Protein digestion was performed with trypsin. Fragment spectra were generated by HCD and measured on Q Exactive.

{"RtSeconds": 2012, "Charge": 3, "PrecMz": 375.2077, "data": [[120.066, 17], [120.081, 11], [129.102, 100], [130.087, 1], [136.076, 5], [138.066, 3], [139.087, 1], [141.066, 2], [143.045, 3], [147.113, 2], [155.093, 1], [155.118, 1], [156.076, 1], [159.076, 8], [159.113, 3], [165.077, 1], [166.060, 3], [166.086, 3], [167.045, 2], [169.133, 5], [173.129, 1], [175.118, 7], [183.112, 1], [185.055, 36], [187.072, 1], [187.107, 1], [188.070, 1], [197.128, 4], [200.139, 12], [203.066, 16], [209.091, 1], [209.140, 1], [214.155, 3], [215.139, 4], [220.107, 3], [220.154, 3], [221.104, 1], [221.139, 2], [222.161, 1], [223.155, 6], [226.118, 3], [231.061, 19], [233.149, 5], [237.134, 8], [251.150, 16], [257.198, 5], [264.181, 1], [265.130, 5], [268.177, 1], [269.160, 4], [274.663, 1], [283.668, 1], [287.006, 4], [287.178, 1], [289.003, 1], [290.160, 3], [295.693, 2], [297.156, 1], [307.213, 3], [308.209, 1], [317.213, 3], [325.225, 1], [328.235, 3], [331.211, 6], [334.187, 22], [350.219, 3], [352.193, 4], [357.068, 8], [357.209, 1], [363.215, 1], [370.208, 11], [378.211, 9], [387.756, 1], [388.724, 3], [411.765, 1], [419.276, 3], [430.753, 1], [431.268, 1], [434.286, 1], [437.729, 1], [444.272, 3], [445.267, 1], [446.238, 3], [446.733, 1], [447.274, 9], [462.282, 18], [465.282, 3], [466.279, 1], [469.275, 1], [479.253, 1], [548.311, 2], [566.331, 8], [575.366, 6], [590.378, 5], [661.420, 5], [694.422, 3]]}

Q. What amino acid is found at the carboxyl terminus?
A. Residue: threonine (T).

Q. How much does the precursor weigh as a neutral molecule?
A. 1122.601 Da [(m/z − 1.00728) × 3].

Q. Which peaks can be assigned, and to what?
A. y1 +T (120.066) | y2 +L (233.149) | y3 +H (370.208) | y4 +V (469.275) | y5 +P (566.331) | y5++ (283.668) | y6 +K (694.422) | y7++ +K (411.765) | y8++ +A (447.274) | b2 +DD (231.061) | b8++ (446.238) | y2-H2O (215.139) | y3-H2O (352.193) | y5-H2O (548.311) | y5-H2O++ (274.663) | b8-NH3++ (437.729) | a2 (203.066) | internal KPV (325.225) | internal AKK (328.235) | internal PVH (334.187) | internal VHL (350.219) | internal KPVH (462.282)

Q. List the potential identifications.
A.
  DDAKKPVHLT: 0.99

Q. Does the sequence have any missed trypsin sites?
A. missed=1; after K4.